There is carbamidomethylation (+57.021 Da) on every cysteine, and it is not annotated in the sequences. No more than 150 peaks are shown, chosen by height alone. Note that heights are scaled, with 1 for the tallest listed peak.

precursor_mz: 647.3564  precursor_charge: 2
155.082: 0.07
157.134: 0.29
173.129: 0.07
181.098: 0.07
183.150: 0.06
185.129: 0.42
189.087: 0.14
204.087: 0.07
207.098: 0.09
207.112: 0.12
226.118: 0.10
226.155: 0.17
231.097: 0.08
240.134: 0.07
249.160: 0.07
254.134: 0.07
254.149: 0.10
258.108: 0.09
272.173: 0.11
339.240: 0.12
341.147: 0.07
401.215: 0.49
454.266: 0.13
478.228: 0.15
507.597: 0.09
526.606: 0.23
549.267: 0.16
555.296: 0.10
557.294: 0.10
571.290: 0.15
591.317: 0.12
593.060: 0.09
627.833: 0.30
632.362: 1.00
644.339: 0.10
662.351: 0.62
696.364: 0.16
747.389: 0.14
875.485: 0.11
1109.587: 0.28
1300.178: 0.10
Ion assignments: 157.13 (a2), 185.13 (b2), 189.09 (y2-H2O), 207.10 (y2), 226.16 (internal PK), 254.15 (b3-H2O), 339.24 (internal PKI), 401.22 (b4-H2O), 454.27 (internal DPKI), 478.23 (internal SFKD), 555.30 (y10^2), 632.36 (y6), 644.34 (b6-H2O), 662.35 (b6), 747.39 (y7), 875.49 (y8), 1109.59 (y10)
Proposed sequence: IASFKDPKISTS [90%]
Mods: none; Molecular formula: C58H96N14O19; Intensity explained: 63%; Source protein: Plastin-2 (Lcp1, Q61233); Residues: 538-549; Protein's organism: Mus musculus; Measured neutral mass: 1292.698 Da

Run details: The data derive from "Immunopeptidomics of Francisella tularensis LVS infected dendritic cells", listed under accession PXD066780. Undigested sample; no protease applied. The instrument in this experiment was Q Exactive.